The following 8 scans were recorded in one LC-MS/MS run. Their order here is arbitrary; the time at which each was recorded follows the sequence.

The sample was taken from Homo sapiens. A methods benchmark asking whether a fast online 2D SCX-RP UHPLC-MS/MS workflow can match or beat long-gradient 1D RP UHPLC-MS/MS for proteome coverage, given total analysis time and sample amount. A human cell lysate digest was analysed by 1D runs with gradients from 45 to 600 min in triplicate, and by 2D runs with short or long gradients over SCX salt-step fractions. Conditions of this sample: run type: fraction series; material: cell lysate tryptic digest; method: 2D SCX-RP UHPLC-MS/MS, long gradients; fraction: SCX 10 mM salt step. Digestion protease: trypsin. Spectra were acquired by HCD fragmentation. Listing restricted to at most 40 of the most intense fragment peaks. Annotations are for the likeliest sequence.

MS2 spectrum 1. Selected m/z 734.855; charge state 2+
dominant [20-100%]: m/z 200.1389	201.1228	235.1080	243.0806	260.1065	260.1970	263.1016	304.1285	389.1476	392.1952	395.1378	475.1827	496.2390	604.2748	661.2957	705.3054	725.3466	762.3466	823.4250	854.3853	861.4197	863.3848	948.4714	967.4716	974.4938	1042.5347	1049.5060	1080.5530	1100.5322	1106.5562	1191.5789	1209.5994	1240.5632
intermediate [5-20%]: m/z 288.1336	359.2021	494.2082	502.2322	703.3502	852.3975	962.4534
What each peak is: 496.2390 [y4] | 725.3466 [y6 +TQ] | 854.3853 [y7 +Q[Deamidated]] | 967.4716 [y8 +L] | 1080.5530 [y9 +L] | 1209.5994 [y10 +E] | 260.1065 [b2 +MQ] | 389.1476 [b3 +E] | 502.2322 [b4 +L] | 1191.5789 [y10-H2O] | 243.0806 [b2-NH3] | 235.1080 [internal FS] | 263.1016 [internal DF]
Best match: MQELLQ[Deamidated]TQDFSK 99%
Eluted at 90.2 min

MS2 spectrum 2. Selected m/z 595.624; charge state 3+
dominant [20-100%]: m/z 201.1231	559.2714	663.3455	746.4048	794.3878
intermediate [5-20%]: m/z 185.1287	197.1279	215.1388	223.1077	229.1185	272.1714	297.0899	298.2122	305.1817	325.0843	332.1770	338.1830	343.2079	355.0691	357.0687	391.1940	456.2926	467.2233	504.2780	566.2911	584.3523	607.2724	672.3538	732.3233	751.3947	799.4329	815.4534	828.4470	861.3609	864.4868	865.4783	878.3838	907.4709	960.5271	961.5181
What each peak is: 338.1830 [y2 +YR] | 467.2233 [y3 +E] | 566.2911 [y4 +V] | 663.3455 [y5 +P] | 332.1770 [y5^2] | 794.3878 [y6 +M] | 907.4709 [y7 +I] | 607.2724 [b5] | 878.3838 [b8 +AAE] | 732.3233 [b7-NH3] | 861.3609 [b8-NH3] | 223.1077 [a2] | 185.1287 [internal LA] | 197.1279 [internal PV] | 201.1231 [internal VE-CO] | 229.1185 [internal VE]
Best match: SYENLAAEIMPVEYR 99%
Eluted at 127.3 min

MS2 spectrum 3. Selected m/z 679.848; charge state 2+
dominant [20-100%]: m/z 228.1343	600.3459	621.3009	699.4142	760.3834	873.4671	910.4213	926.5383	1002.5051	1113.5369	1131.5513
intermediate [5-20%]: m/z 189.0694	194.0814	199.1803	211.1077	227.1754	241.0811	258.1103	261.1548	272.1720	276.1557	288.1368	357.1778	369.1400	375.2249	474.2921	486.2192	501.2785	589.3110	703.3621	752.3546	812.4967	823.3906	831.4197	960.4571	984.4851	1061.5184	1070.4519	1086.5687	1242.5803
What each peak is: 276.1557 [y2 +EK] | 375.2249 [y3 +V] | 474.2921 [y4 +V] | 703.3621 [y6 +ND] | 760.3834 [y7 +G] | 873.4671 [y8 +L] | 1002.5051 [y9 +Q[Deamidated]] | 1131.5513 [y10 +E] | 228.1343 [b2 +VQ] | 357.1778 [b3 +E] | 486.2192 [b4 +Q[Deamidated]] | 1113.5369 [y10-H2O] | 1242.5803 [y11-NH3] | 621.3009 [y11-H2O^2] | 211.1077 [b2-NH3] | 752.3546 [b7-H2O] | 258.1103 [internal QE]
Best match: VQEQ[Deamidated]LGNDVVEK 99%
Probable co-eluting peptide: GMVC[Carbamidomethyl]SAYDNVNK [z=2] - 189.0694 [b2] | 261.1548 [y2] | 288.1368 [b3] | 823.3906 [y7] | 910.4213 [y8] | 1070.4519 [y9]
Eluted at 54.8 min

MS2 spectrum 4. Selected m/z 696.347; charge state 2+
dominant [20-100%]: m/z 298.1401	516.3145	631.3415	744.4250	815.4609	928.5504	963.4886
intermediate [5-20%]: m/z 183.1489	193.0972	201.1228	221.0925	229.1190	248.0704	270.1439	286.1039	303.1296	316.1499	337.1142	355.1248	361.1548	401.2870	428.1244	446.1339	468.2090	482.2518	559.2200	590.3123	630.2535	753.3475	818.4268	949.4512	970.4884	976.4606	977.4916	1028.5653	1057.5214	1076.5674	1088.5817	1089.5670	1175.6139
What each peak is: 401.2870 [y3 +LLR] | 516.3145 [y4 +D] | 631.3415 [y5 +N[Deamidated]] | 744.4250 [y6 +L] | 815.4609 [y7 +A] | 928.5504 [y8 +L] | 1088.5817 [y9 +C[Carbamidomethyl]] | 1175.6139 [y10 +S] | 286.1039 [b3-H2O] | 446.1339 [b4-H2O] | 559.2200 [b5-H2O] | 630.2535 [b6-H2O] | 201.1228 [internal LN[Deamidated]-CO] | 229.1190 [internal LN[Deamidated]] | 248.0704 [internal SC[Carbamidomethyl]] | 361.1548 [internal SC[Carbamidomethyl]L]
Best match: ESSC[Carbamidomethyl]LALN[Deamidated]DLLR 99%
Eluted at 105.7 min

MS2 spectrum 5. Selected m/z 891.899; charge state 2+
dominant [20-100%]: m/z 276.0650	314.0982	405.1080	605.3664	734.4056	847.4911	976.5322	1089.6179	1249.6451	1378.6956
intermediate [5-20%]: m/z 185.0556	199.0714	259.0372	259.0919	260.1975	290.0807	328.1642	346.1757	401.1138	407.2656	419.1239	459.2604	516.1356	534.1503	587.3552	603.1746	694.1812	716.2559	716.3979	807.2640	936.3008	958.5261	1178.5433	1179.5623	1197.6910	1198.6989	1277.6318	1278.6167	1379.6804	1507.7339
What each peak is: 260.1975 [y2 +IK] | 407.2656 [y3 +F] | 605.3664 [y5 +PT] | 734.4056 [y6 +E] | 847.4911 [y7 +L] | 976.5322 [y8 +Q[Deamidated]] | 1089.6179 [y9 +I] | 1249.6451 [y10 +C[Carbamidomethyl]] | 1378.6956 [y11 +E] | 1507.7339 [y12 +E] | 276.0650 [b2 +DC[Carbamidomethyl]] | 405.1080 [b3 +E] | 534.1503 [b4 +E] | 694.1812 [b5 +C[Carbamidomethyl]] | 807.2640 [b6 +I] | 936.3008 [b7 +Q[Deamidated]] | 587.3552 [y5-H2O] | 716.3979 [y6-H2O] | 958.5261 [y8-H2O] | 516.1356 [b4-H2O] | 259.0919 [internal EE] | 290.0807 [internal C[Carbamidomethyl]E] | 328.1642 [internal PTF-H2O] | 346.1757 [internal PTF] | 401.1138 [internal C[Carbamidomethyl]EE-H2O] | 419.1239 [internal C[Carbamidomethyl]EE] | 459.2604 [internal PTFI]
Best match: DC[Carbamidomethyl]EEC[Carbamidomethyl]IQ[Deamidated]LEPTFIK 99%
Eluted at 117.6 min

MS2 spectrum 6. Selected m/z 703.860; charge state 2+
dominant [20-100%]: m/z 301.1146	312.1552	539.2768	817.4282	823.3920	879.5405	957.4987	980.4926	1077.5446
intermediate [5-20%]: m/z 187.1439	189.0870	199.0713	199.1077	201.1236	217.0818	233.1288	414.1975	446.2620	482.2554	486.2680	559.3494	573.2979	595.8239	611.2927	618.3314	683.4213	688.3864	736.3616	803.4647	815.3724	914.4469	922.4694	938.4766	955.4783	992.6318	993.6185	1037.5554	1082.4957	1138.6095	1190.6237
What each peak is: 446.2620 [y4] | 559.3494 [y5 +L] | 688.3864 [y6 +E] | 817.4282 [y7 +E] | 980.4926 [y8 +Y] | 1077.5446 [y9 +P] | 539.2768 [y9^2] | 1190.6237 [y10 +L] | 595.8239 [y10^2] | 217.0818 [b2 +DT] | 199.0713 [b2-H2O] | 312.1552 [b3-H2O] | 189.0870 [a2]
Best match: DTLPYEELQ[Deamidated]GLK 99%
Probable co-eluting peptide: TLQLDEDVLC[Carbamidomethyl]VSYSPNQK [z=3] - 486.2680 [y4] | 573.2979 [y5] | 736.3616 [y6] | 815.3724 [b7] | 823.3920 [y7] | 914.4469 [b8] | 1082.4957 [y9]
Eluted at 115.4 min

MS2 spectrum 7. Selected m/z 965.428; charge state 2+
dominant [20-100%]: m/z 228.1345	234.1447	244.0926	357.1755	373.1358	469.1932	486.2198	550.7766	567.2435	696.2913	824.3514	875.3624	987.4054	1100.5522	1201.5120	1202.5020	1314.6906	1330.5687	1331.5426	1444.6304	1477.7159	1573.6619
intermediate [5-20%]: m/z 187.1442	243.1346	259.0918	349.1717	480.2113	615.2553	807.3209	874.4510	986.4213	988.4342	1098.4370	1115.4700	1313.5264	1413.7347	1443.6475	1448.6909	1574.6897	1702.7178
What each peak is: 234.1447 [y2 +SK] | 349.1717 [y3 +D] | 480.2113 [y4 +M] | 567.2435 [y5 +S] | 696.2913 [y6 +Q[Deamidated]] | 824.3514 [y7 +Q] | 987.4054 [y8 +Y] | 1115.4700 [y9 +Q] | 1202.5020 [y10 +S] | 1331.5426 [y11 +E] | 1444.6304 [y12 +L] | 1573.6619 [y13 +E] | 1702.7178 [y14 +E] | 228.1345 [b2 +IN] | 357.1755 [b3 +E] | 486.2198 [b4 +E] | 807.3209 [y7-NH3] | 1098.4370 [y9-NH3] | 1313.5264 [y11-H2O] | 469.1932 [b4-NH3] | 243.1346 [internal EL] | 244.0926 [internal NE] | 259.0918 [internal EE] | 373.1358 [internal NEE]
Best match: INEELESQYQQ[Deamidated]SMDSK 98%
Eluted at 74.9 min

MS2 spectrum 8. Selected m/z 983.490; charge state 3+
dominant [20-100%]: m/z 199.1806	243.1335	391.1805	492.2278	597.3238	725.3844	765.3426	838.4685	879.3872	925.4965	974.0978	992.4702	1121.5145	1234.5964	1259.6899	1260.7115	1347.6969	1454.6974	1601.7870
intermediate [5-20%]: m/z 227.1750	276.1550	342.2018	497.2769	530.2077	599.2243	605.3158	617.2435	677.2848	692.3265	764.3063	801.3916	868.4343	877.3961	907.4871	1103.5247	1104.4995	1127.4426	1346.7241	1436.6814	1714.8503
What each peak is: 276.1550 [y2 +EK] | 391.1805 [y3 +D] | 492.2278 [y4 +T] | 605.3158 [y5 +L] | 765.3426 [y6 +C[Carbamidomethyl]] | 879.3872 [y7 +N] | 992.4702 [y8 +L] | 1121.5145 [y9 +E] | 1234.5964 [y10 +I] | 227.1750 [b2 +II] | 342.2018 [b3 +D] | 597.3238 [b6 +PSA] | 725.3844 [b7 +Q] | 838.4685 [b8 +I] | 925.4965 [b9 +S] | 1454.6974 [b14] | 1714.8503 [b16 +FI] | 907.4871 [b9-H2O] | 1436.6814 [b14-H2O] | 199.1806 [a2] | 243.1335 [internal IE] | 530.2077 [internal PTDSE]
Best match: IIDPSAQISPTDSEFIIELNC[Carbamidomethyl]LTDEK 99%
Eluted at 161.5 min